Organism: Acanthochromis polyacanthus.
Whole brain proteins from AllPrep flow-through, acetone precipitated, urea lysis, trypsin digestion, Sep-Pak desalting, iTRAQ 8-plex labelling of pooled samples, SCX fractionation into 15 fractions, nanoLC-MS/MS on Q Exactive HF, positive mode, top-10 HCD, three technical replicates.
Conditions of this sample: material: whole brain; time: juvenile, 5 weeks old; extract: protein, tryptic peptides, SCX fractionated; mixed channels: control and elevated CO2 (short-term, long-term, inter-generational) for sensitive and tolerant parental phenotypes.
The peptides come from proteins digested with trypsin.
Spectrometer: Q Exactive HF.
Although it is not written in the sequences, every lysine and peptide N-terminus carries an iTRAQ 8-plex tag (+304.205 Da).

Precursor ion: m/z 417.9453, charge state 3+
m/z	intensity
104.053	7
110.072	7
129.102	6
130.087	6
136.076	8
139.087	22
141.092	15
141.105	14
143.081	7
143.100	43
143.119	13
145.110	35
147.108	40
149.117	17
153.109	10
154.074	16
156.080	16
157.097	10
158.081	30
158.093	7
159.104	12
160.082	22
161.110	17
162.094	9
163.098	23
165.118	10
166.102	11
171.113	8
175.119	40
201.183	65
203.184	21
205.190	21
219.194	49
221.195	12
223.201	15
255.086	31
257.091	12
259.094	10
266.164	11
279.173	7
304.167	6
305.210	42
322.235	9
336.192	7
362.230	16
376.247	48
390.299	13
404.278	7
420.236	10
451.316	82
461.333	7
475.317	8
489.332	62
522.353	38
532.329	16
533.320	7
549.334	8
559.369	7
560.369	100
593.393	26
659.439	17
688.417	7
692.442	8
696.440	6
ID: ALALGAK - 0.45 or ALAIGAK - 0.45
These differ only by I and L, which have the same mass.
Fragment ions for the first candidate: 305.210 = cleaved tag, 376.247 = b1, 451.316 = y1, 461.333 = a2, 489.332 = b2, 522.353 = y2, 560.369 = b3